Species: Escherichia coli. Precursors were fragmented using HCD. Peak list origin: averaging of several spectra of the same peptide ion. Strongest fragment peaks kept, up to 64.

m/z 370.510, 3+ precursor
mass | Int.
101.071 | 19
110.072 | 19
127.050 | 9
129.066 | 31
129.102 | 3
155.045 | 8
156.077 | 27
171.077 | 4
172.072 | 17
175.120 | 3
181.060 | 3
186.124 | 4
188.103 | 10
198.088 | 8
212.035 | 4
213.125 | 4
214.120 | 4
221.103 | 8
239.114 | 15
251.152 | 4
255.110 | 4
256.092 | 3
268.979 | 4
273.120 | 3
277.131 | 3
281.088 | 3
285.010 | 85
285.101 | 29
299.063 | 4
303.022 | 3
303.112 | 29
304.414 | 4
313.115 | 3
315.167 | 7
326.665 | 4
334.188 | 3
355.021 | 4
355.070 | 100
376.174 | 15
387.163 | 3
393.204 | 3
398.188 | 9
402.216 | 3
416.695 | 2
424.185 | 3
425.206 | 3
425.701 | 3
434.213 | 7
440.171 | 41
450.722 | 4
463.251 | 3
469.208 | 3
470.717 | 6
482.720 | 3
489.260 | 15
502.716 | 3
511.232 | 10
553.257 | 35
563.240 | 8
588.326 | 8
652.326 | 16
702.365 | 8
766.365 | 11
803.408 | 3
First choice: AGNTNVIHM(ox)H (99%)
Chemical formula: C45H72N16O15S | Theoretical neutral mass: 1108.5084 Da | Explained intensity: 53% | Bond coverage: 8 of 9 | Protein: NAD-dependent protein deacylase (cobB, P75960) | Organism: Escherichia coli
Explained peaks: 101.07: a2, 110.07: Imm-H, 129.07: b2, 156.08: y1, 239.11: y2-CH4SO, 255.11: internal-GNT-H2O, 273.12: internal-GNT, 277.13: y4++, 285.10: y2-H2O, 303.11: y2, 315.17: internal-TNV, 326.67: y5++, 376.17: y3-CH4SO, 387.16: internal-GNTN, 398.19: internal-IHM(ox), 402.22: y7-CH4SO++, 425.21: y7-H2O++, 425.70: y7-NH3++, 434.21: y7++, 440.17: y3, 469.21: b9-NH3++, 482.72: y8-NH3++, 489.26: y4-CH4SO, 511.23: y9-NH3++, 553.26: y4, 588.33: y5-CH4SO, 652.33: y5, 702.37: y6-CH4SO, 766.37: y6, 803.41: y7-CH4SO